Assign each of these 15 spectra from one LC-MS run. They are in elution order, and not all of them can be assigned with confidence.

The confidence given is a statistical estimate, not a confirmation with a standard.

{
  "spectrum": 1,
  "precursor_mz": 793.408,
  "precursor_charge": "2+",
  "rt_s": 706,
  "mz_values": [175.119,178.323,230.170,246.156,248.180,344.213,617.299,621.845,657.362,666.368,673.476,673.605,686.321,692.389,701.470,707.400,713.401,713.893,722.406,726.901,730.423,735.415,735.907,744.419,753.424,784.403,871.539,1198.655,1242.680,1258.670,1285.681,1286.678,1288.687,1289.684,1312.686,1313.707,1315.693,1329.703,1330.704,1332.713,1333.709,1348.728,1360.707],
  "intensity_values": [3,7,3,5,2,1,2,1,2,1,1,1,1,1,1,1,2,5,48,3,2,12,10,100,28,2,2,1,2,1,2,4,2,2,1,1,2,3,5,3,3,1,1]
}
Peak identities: 175.119 = y(1) | 246.156 = y(2) | 617.299 = y(5) | 344.213 = b(1) | 701.470 = b(2) | 686.321 = y(6)-H3PO4 | 871.539 = b(4)-H3PO4 | 1242.680 = b(7)-H3PO4 | 621.845 = b(7)-H3PO4 2+ | 657.362 = b(8)-H3PO4 2+ | 673.476 = a(2) | 744.419 = parent-H3PO4 2+ | 784.403 = parent-H2O 2+ | 230.170 = intact tag
Suggested sequence: (tmt)-NK(tmt)TS(ph)NQEAR [0.90]; alternatively (tmt)-NK(tmt)T(ph)SNQEAR [0.05]
Same sequence; the site is what is uncertain.
Modified residues: a TMT 6/10/11-plex tag on the N-terminus, a TMT 6/10/11-plex tag on K2 and phosphorylation on S4 | Molecular formula: C56[13C]8H111N18[15N]2O24P | Theoretical neutral mass: 1584.8027 Da | Intensity explained: 45% | Protein's organism: Mus musculus | Neutral mass: 1584.801 Da

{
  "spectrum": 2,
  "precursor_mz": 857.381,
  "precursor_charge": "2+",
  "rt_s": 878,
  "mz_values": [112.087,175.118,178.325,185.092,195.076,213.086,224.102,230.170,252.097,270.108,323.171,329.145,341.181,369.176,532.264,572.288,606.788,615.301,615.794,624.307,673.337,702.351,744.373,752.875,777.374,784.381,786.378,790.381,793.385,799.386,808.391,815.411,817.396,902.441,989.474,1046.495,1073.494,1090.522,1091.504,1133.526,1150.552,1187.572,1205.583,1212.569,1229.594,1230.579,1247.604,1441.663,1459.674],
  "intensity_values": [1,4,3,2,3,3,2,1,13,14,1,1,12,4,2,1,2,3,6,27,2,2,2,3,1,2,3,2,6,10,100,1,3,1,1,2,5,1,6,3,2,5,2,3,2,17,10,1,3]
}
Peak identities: 175.118 = y(1) | 532.264 = y(11) 2+ | 1150.552 = y(12) | 1247.604 = y(13) | 624.307 = y(13) 2+ | 702.351 = y(15) 2+ | 752.875 = y(16) 2+ | 572.288 = y(5)-NH3 | 673.337 = y(6)-NH3 | 744.373 = y(7)-NH3 | 815.411 = y(8)-NH3 | 902.441 = y(9)-NH3 | 989.474 = y(10)-NH3 | 1046.495 = y(11)-NH3 | 1133.526 = y(12)-NH3 | 1229.594 = y(13)-H2O | 1230.579 = y(13)-NH3 | 615.301 = y(13)-H2O 2+ | 615.794 = y(13)-NH3 2+ | 213.086 = b(2)-H3PO4 | 270.108 = b(3)-H3PO4 | 369.176 = b(4)-H3PO4 | 1441.663 = b(16)-H3PO4 | 808.391 = parent-H3PO4 2+ | 185.092 = int PS | 329.145 = int PSGS | 341.181 = int GVPS | 112.087 = imm R-NH3
Suggested sequence: (ac)-S(ph)TGVPSGSSAATGSNRR [0.75]; alternatively (ac)-ST(ph)GVPSGSSAATGSNRR [0.15]
Same sequence; the site is what is uncertain.
Protein's organism: Mus musculus | Neutral mass: 1712.747 Da

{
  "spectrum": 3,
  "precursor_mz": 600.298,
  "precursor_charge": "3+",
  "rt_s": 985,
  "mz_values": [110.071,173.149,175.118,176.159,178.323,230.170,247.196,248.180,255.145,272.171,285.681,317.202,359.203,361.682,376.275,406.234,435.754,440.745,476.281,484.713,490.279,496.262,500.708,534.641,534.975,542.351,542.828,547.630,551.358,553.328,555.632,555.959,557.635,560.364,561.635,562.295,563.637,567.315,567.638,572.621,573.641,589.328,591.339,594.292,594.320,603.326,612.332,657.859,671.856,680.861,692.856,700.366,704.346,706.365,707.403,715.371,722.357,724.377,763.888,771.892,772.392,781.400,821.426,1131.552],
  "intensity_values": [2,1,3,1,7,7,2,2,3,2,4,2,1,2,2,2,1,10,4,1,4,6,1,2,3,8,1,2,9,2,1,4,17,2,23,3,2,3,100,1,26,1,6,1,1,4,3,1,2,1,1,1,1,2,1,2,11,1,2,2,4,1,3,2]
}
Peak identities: 175.118 = y(1) | 272.171 = y(2) | 359.203 = y(3) | 496.262 = y(4) | 722.357 = y(6) | 361.682 = y(6) 2+ | 821.426 = y(7) | 317.202 = b(1) | 285.681 = b(3) 2+ | 406.234 = b(6) 2+ | 255.145 = y(2)-NH3 | 704.346 = y(6)-H2O | 1131.552 = y(11)-H3PO4 | 692.856 = y(13)-H3PO4 2+ | 553.328 = b(3)-NH3 | 707.403 = b(5)-NH3 | 440.745 = b(7)-H3PO4 2+ | 490.279 = b(8)-H3PO4 2+ | 603.326 = b(10)-H3PO4 2+ | 671.856 = b(11)-H3PO4 2+ | 715.371 = b(12)-H3PO4 2+ | 567.638 = parent-H3PO4 3+ | 594.292 = parent-H2O 3+ | 110.071 = imm H | 230.170 = intact tag
Suggested sequence: (tmt)-SPRPGSS(ph)VPEHSPR [0.90]; alternatively (tmt)-SPRPGS(ph)SVPEHSPR [0.05]
Same sequence; the site is what is uncertain.
Modified residues: a TMT 6/10/11-plex tag on the N-terminus and phosphorylation on S7 | Molecular formula: C70[13C]4H121N23[15N]O26P | Theoretical neutral mass: 1797.8726 Da | Intensity explained: 53% | Protein's organism: Mus musculus | Neutral mass: 1797.872 Da

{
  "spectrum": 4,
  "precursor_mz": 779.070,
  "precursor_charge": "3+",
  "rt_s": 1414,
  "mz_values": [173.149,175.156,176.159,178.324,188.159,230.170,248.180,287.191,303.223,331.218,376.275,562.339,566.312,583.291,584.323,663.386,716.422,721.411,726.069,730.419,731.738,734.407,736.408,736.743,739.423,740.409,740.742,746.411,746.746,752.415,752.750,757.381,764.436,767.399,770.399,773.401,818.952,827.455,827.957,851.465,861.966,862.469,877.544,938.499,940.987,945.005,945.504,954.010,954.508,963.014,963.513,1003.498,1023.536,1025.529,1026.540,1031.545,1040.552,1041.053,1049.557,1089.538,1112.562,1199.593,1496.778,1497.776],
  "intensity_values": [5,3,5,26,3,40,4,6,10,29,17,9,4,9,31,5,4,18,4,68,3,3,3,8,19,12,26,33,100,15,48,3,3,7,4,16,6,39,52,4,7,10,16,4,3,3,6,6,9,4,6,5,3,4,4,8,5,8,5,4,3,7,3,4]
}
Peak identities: 376.275 = y(1) | 562.339 = y(3) | 663.386 = y(4) | 764.436 = y(5) | 851.465 = y(6) | 938.499 = y(7) | 1025.529 = y(8) | 1112.562 = y(9) | 1199.593 = y(10) | 827.455 = y(12) 2+ | 331.218 = b(1) | 861.966 = y(13)-H3PO4 2+ | 954.010 = y(15)-H3PO4 2+ | 584.323 = b(4)-H3PO4 | 303.223 = a(1) | 746.411 = parent-H3PO4 3+ | 773.401 = parent-NH3 3+ | 230.170 = intact tag | 827.957 = y(12) 2+ isotope | 862.469 = y(13)-H3PO4 2+ isotope | 954.508 = y(15)-H3PO4 2+ isotope | 1026.540 = y(8) isotope
Suggested sequence: (tmt)-TPSS(ph)PK(tmt)SSSSSTTGEK(tmt) [0.95]
Modified residues: a TMT 6/10/11-plex tag on the N-terminus, phosphorylation on S4, a TMT 6/10/11-plex tag on K6 and a TMT 6/10/11-plex tag on K16 | Molecular formula: C86[13C]12H167N21[15N]3O38P | Theoretical neutral mass: 2334.1924 Da | Intensity explained: 41% | Protein's organism: Mus musculus | Neutral mass: 2334.188 Da

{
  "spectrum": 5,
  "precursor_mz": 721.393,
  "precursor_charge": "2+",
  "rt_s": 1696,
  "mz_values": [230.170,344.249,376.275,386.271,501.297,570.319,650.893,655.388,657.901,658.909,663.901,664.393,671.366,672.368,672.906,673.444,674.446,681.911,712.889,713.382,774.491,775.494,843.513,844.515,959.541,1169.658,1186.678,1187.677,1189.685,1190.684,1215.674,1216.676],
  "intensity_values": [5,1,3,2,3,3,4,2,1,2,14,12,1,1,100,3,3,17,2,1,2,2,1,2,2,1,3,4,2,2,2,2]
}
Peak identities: 376.275 = y(1) | 673.444 = y(4) | 774.491 = y(5) | 386.271 = b(1) | 501.297 = b(2) | 843.513 = y(6)-H3PO4 | 570.319 = b(3)-H3PO4 | 671.366 = b(4)-H3PO4 | 230.170 = intact tag
Suggested sequence: (tmt)-RDS(ph)TPSLK(tmt) [0.85]
Modified residues: a TMT 6/10/11-plex tag on the N-terminus, phosphorylation on S3 and a TMT 6/10/11-plex tag on K8 | Molecular formula: C53[13C]8H107N14[15N]2O21P | Theoretical neutral mass: 1440.7743 Da | Intensity explained: 11% | Protein's organism: Mus musculus | Neutral mass: 1440.771 Da

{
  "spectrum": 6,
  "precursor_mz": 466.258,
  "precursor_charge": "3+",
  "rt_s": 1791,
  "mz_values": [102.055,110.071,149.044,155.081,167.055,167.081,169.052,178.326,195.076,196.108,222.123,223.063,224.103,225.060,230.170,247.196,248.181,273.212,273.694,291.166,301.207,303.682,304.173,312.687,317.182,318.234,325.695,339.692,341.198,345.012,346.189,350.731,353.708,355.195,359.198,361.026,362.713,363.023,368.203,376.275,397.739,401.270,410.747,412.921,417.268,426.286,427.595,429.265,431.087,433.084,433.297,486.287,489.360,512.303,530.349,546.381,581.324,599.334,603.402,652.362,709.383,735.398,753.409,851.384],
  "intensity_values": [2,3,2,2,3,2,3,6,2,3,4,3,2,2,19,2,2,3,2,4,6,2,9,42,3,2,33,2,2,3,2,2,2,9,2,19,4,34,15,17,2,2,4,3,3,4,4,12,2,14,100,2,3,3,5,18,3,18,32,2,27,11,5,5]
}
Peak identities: 376.275 = y(1) | 433.297 = y(2) | 546.381 = y(3) | 273.694 = y(3) 2+ | 603.402 = y(4) | 350.731 = y(5) 2+ | 301.207 = b(1) | 429.265 = b(2) | 851.384 = b(6) | 512.303 = b(3)-H2O | 599.334 = b(4)-H3PO4 | 753.409 = b(6)-H3PO4 | 273.212 = a(1) | 401.270 = a(2) | 230.170 = intact tag
Suggested sequence: (tmt)-AQTS(ph)PGLGK(tmt) [0.75]; alternatively (tmt)-AQT(ph)SPGLGK(tmt) [0.25]
Same sequence; the site is what is uncertain.
Protein's organism: Mus musculus | Neutral mass: 1395.752 Da

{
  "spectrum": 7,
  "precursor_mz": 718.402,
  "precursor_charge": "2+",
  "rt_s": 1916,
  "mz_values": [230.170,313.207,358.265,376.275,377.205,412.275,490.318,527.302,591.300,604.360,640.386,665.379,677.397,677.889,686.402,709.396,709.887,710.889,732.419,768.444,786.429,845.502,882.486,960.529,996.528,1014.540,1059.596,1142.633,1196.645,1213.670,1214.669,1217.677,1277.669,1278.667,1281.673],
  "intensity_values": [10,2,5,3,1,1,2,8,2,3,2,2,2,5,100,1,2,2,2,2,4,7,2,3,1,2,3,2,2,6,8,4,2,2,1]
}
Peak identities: 376.275 = y(1) | 490.318 = y(2) | 604.360 = y(3) | 732.419 = y(4) | 845.502 = y(5) | 960.529 = y(6) | 1059.596 = y(7) | 377.205 = b(1) | 591.300 = b(3) | 358.265 = y(1)-H2O | 412.275 = b(2)-CH4SO | 527.302 = b(3)-CH4SO | 640.386 = b(4)-CH4SO | 768.444 = b(5)-CH4SO | 882.486 = b(6)-CH4SO | 996.528 = b(7)-CH4SO | 686.402 = parent-CH4SO 2+ | 709.396 = parent-H2O 2+ | 709.887 = parent-NH3 2+ | 230.170 = intact tag
Suggested sequence: (tmt)-M(ox)VDLQNNK(tmt) [0.90]
Modified residues: a TMT 6/10/11-plex tag on the N-terminus, oxidation on M1 and a TMT 6/10/11-plex tag on K8 | Molecular formula: C55[13C]8H108N14[15N]2O19S | Theoretical neutral mass: 1434.7906 Da | Intensity explained: 78% | Protein's organism: Mus musculus | Neutral mass: 1434.789 Da

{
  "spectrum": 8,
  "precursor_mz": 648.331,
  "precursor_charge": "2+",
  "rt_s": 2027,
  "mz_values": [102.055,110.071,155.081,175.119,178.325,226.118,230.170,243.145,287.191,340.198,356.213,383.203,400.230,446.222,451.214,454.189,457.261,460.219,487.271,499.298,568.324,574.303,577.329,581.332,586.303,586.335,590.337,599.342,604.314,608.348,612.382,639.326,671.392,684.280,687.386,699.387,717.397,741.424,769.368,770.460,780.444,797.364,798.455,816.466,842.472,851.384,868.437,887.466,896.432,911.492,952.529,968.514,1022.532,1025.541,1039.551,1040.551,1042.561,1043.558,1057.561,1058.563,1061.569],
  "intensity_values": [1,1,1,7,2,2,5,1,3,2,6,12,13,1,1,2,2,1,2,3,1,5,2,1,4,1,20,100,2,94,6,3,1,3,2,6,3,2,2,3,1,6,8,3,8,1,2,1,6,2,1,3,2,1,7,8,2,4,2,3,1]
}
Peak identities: 175.119 = y(1) | 400.230 = y(4) | 499.298 = y(5) | 612.382 = y(6) | 741.424 = y(7) | 842.472 = y(8) | 287.191 = b(1) | 454.189 = b(2) | 684.280 = b(4) | 797.364 = b(5) | 896.432 = b(6) | 383.203 = y(4)-NH3 | 911.492 = y(9)-H3PO4 | 356.213 = b(2)-H3PO4 | 457.261 = b(3)-H3PO4 | 586.303 = b(4)-H3PO4 | 699.387 = b(5)-H3PO4 | 798.455 = b(6)-H3PO4 | 952.529 = b(8)-H3PO4 | 769.368 = a(5) | 868.437 = a(6) | 599.342 = parent-H3PO4 2+ | 639.326 = parent-H2O 2+ | 155.081 = int PG | 226.118 = int PGA | 102.055 = imm E | 230.170 = intact tag
Suggested sequence: (tmt)-GS(ph)TELVPGAR [0.99]
Modified residues: a TMT 6/10/11-plex tag on the N-terminus and phosphorylation on S2 | Molecular formula: C49[13C]4H92N14[15N]O20P | Theoretical neutral mass: 1294.6485 Da | Intensity explained: 53% | Protein's organism: Mus musculus | Neutral mass: 1294.647 Da

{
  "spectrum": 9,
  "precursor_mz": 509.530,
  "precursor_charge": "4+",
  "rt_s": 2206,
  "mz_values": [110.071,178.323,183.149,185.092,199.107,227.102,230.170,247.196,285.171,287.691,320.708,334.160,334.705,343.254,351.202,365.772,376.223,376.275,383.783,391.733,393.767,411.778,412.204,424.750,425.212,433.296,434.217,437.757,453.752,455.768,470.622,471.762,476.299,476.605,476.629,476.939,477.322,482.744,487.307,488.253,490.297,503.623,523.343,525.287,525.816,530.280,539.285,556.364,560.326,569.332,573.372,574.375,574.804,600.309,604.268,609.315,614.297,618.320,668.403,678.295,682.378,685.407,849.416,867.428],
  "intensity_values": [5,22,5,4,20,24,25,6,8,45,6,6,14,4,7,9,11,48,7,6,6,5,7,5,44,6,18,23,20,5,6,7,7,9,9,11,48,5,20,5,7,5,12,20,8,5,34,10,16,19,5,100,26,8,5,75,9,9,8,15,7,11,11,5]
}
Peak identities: 376.275 = y(1) | 477.322 = y(2) | 574.375 = y(3) | 287.691 = y(3) 2+ | 334.160 = b(3) 2+ | 867.428 = b(5) | 434.217 = b(5) 2+ | 482.744 = b(6) 2+ | 539.285 = b(7) 2+ | 574.804 = b(8) 2+ | 618.320 = b(9) 2+ | 556.364 = y(3)-H2O | 685.407 = y(4)-H2O | 391.733 = y(5)-H2O 2+ | 569.332 = b(3)-H3PO4 | 285.171 = b(3)-H3PO4 2+ | 668.403 = b(4)-H3PO4 | 334.705 = b(4)-H3PO4 2+ | 849.416 = b(5)-H2O | 425.212 = b(5)-H2O 2+ | 490.297 = b(7)-H3PO4 2+ | 530.280 = b(7)-H2O 2+ | 525.816 = b(8)-H3PO4 2+ | 609.315 = b(9)-H2O 2+ | 682.378 = b(11)-H3PO4 2+ | 185.092 = int SP | 199.107 = int TP | 227.102 = int PE | 230.170 = intact tag
Suggested sequence: (tmt)-RNS(ph)VTPLASPEPTK(tmt) [0.99]
Modified residues: a TMT 6/10/11-plex tag on the N-terminus, phosphorylation on S3 and a TMT 6/10/11-plex tag on K14 | Molecular formula: C80[13C]8H150N21[15N]2O29P | Theoretical neutral mass: 2034.0917 Da | Intensity explained: 66% | Protein's organism: Mus musculus | Neutral mass: 2034.091 Da

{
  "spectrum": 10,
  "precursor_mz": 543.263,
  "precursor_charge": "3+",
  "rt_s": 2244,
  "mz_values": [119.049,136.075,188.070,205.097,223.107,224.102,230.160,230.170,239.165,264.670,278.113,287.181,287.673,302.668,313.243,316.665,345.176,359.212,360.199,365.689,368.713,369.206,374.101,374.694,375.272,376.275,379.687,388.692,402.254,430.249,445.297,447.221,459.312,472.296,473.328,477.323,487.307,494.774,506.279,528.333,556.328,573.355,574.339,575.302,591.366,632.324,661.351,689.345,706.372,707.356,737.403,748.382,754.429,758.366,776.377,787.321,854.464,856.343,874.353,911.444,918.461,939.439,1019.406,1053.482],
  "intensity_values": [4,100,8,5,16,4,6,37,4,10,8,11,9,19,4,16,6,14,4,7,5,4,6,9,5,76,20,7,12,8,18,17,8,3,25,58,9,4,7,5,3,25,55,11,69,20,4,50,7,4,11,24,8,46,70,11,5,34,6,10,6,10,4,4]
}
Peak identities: 376.275 = y(1) | 477.323 = y(2) | 239.165 = y(2) 2+ | 591.366 = y(3) | 754.429 = y(4) | 359.212 = b(1) | 506.279 = b(2) | 787.321 = b(5) | 874.353 = b(6) | 459.312 = y(2)-H2O | 230.160 = y(2)-H2O 2+ | 573.355 = y(3)-H2O | 574.339 = y(3)-NH3 | 287.181 = y(3)-H2O 2+ | 287.673 = y(3)-NH3 2+ | 737.403 = y(4)-NH3 | 368.713 = y(4)-H2O 2+ | 369.206 = y(4)-NH3 2+ | 575.302 = b(3)-H3PO4 | 632.324 = b(4)-H3PO4 | 689.345 = b(5)-H3PO4 | 776.377 = b(6)-H3PO4 | 856.343 = b(6)-H2O | 939.439 = b(7)-H3PO4 | 1019.406 = b(7)-H2O | 1053.482 = b(8)-H3PO4 | 278.113 = int YN | 136.075 = imm Y | 230.170 = intact tag
Suggested sequence: (tmt)-EFS(ph)GGSYNTK(tmt) [0.99]
Modified residues: a TMT 6/10/11-plex tag on the N-terminus, phosphorylation on S3 and a TMT 6/10/11-plex tag on K10 | Molecular formula: C63[13C]8H109N14[15N]2O25P | Theoretical neutral mass: 1626.7696 Da | Intensity explained: 67% | Protein's organism: Mus musculus | Neutral mass: 1626.767 Da

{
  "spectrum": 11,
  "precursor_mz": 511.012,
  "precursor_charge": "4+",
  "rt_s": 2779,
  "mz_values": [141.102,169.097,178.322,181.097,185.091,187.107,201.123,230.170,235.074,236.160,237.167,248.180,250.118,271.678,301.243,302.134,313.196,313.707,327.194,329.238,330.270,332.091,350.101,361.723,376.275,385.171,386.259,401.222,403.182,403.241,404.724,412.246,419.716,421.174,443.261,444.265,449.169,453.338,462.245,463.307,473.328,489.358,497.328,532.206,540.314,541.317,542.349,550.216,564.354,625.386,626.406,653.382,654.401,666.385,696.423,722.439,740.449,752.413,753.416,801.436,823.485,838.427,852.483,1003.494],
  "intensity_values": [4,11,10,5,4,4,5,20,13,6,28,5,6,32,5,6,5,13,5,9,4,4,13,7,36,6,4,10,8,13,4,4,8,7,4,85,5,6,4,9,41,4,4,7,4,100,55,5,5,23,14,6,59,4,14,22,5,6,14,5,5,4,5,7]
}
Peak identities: 376.275 = y(1) | 473.328 = y(2) | 237.167 = y(2) 2+ | 838.427 = y(5) | 419.716 = y(5) 2+ | 329.238 = b(1) | 444.265 = b(2) | 541.317 = b(3) | 654.401 = b(4) | 801.436 = b(5) | 1003.494 = b(7) | 542.349 = y(3)-H3PO4 | 271.678 = y(3)-H3PO4 2+ | 740.449 = y(5)-H3PO4 | 301.243 = a(1) | 626.406 = a(4) | 201.123 = int VT | 235.074 = int M(ox)S | 302.134 = int SDV | 332.091 = int M(ox)SD-H2O | 350.101 = int M(ox)SD | 403.182 = int SDVT | 449.169 = int M(ox)SDV | 230.170 = intact tag
Suggested sequence: (tmt)-VDPIM(ox)SDVTPTS(ph)PK(tmt) [0.99]
Modified residues: a TMT 6/10/11-plex tag on the N-terminus, oxidation on M5, phosphorylation on S12 and a TMT 6/10/11-plex tag on K14 | Molecular formula: C80[13C]8H148N17[15N]2O31PS | Theoretical neutral mass: 2040.0256 Da | Intensity explained: 66% | Protein's organism: Mus musculus | Neutral mass: 2040.019 Da

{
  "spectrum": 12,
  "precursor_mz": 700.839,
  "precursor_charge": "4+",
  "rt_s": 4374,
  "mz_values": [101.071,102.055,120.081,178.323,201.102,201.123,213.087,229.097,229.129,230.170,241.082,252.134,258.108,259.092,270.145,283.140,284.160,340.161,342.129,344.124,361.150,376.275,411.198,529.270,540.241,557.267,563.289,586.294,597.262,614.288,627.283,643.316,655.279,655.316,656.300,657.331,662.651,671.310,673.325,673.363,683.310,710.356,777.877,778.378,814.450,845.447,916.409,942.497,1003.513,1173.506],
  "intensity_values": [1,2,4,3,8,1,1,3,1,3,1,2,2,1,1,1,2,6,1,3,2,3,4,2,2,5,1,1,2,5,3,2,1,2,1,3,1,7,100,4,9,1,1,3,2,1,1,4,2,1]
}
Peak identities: 252.134 = y(4) 2+ | 845.447 = y(8) | 942.497 = y(9) | 563.289 = b(3) | 710.356 = b(4) | 101.071 = imm Q | 102.055 = imm E | 120.081 = imm F | 230.170 = intact tag
Suggested sequence: (tmt)-IC(mmts)AFNTEGVGEPAT(ph)IPGSVVAQER [0.50]; alternatively (tmt)-IC(mmts)AFNT(ph)EGVGEPATIPGSVVAQER [0.10]
Same sequence; the site is what is uncertain.
Neutral mass: 2799.327 Da

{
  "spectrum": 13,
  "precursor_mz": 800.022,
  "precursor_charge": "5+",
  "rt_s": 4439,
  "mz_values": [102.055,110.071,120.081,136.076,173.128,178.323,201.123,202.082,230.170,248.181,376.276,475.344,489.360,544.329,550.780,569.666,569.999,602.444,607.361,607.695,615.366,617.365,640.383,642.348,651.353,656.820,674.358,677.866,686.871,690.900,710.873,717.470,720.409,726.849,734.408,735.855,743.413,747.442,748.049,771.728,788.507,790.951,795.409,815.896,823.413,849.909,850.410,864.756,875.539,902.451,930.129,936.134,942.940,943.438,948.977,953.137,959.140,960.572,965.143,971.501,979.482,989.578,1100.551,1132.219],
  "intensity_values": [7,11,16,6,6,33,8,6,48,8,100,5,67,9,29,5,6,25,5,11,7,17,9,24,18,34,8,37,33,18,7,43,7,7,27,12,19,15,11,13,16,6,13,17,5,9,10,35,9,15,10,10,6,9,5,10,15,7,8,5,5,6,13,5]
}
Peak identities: 376.276 = y(1) | 489.360 = y(2) | 602.444 = y(3) | 717.470 = y(4) | 971.501 = b(6) | 1100.551 = b(7) | 550.780 = b(7) 2+ | 656.820 = b(9) 2+ | 735.855 = b(11) 2+ | 849.909 = b(13) 2+ | 942.940 = b(15) 2+ | 748.049 = b(16) 3+ | 1132.219 = b(27) 3+ | 726.849 = b(11)-H2O 2+ | 544.329 = int ADK(tmt) | 102.055 = imm E | 136.076 = imm Y | 230.170 = intact tag | 850.410 = b(13) 2+ isotope | 943.438 = b(15) 2+ isotope
Suggested sequence: (tmt)-QREEQAEPDGTEVADK(tmt)TAYLMGLNSSDLLK(tmt) [0.80]; alternatively (tmt)-QREEQAEPDGTEEADK(tmt)SAYLMGLNSADLLK(tmt) [0.10]
The evidence is split between these peptides.
Neutral mass: 3995.074 Da

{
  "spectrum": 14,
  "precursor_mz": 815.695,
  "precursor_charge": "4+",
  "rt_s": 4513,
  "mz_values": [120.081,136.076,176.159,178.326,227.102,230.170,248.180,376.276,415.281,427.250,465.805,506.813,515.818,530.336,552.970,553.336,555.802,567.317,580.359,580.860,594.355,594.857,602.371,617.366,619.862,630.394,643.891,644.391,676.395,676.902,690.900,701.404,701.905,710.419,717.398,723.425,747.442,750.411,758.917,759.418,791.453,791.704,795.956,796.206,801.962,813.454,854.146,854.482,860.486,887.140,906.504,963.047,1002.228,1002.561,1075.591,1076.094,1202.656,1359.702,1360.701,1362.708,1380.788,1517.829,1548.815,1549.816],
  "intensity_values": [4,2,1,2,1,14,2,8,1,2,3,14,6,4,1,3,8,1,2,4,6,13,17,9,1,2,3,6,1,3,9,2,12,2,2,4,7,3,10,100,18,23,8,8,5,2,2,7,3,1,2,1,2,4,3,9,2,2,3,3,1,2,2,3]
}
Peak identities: 376.276 = y(1) | 602.371 = y(3) | 717.398 = y(4) | 1075.591 = y(14) 2+ | 555.802 = b(6) 2+ | 427.250 = b(3)-H3PO4 | 506.813 = b(6)-H3PO4 2+ | 619.862 = b(8)-H3PO4 2+ | 120.081 = imm F | 230.170 = intact tag
Suggested sequence: (tmt)-AGS(ph)LK(tmt)DPEIAELFFK(tmt)EDPEK(tmt) [0.90]
Modified residues: a TMT 6/10/11-plex tag on the N-terminus, phosphorylation on S3, a TMT 6/10/11-plex tag on K5, a TMT 6/10/11-plex tag on K15 and a TMT 6/10/11-plex tag on K20 | Molecular formula: C135[13C]16H240N27[15N]4O45P | Theoretical neutral mass: 3258.7600 Da | Intensity explained: 18% | Protein's organism: Mus musculus | Neutral mass: 3258.751 Da

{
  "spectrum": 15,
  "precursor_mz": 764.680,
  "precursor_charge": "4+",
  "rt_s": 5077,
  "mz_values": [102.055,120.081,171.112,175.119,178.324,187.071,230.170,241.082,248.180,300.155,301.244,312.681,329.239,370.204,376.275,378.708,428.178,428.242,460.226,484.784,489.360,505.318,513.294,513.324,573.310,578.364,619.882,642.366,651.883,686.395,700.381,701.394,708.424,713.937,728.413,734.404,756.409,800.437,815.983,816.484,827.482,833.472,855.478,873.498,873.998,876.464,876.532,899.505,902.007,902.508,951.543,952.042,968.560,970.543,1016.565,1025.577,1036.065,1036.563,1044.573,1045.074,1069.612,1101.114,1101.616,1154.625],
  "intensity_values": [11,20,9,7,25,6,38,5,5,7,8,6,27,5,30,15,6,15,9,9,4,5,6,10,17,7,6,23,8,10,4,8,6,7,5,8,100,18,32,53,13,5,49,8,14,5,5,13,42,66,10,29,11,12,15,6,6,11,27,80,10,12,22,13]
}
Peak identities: 175.119 = y(1) | 460.226 = y(4) | 573.310 = y(5) | 686.395 = y(6) | 800.437 = y(7) | 899.505 = y(8) | 970.543 = y(9) | 1069.612 = y(10) | 713.937 = y(11) 2+ | 815.983 = y(13) 2+ | 873.498 = y(14) 2+ | 902.007 = y(15) 2+ | 951.543 = y(16) 2+ | 1044.573 = y(18) 2+ | 1101.114 = y(19) 2+ | 329.239 = b(1) | 513.324 = b(3) | 642.366 = b(4) | 756.409 = b(5) | 855.478 = b(6) | 968.560 = b(7) | 1025.577 = b(8) | 1154.625 = b(9) | 1036.065 = y(18)-NH3 2+ | 301.244 = a(1) | 728.413 = a(5) | 827.482 = a(6) | 171.112 = int LG | 187.071 = int GE | 300.155 = int LGE | 428.178 = int PSEN | 102.055 = imm E | 120.081 = imm F | 230.170 = intact tag | 816.484 = y(13) 2+ isotope | 873.998 = y(14) 2+ isotope | 902.508 = y(15) 2+ isotope | 1036.563 = y(18)-NH3 2+ isotope | 1101.616 = y(19) 2+ isotope
Suggested sequence: (tmt)-VPSENVLGEVGDGFK(tmt)VAVNILNNGR [0.99]
Modified residues: a TMT 6/10/11-plex tag on the N-terminus and a TMT 6/10/11-plex tag on K15 | Molecular formula: C129[13C]8H225N35[15N]2O41 | Theoretical neutral mass: 3054.6868 Da | Intensity explained: 71% | Protein's organism: Mus musculus | Neutral mass: 3054.691 Da

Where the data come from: In terms of species, the sample is from Mus musculus. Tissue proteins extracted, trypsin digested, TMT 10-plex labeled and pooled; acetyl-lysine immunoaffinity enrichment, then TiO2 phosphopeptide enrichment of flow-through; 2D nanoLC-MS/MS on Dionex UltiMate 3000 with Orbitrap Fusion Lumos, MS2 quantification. Experimental condition: strain: C57BL/6J; material: quadriceps muscle; extract: TiO2 phosphopeptide enrichment (acetyl-lysine flow-through); sex: female; mixed groups: young, aged, aged + Corylin, pooled reference. Protein cleavage by trypsin. The peptides were measured on Orbitrap Fusion Lumos.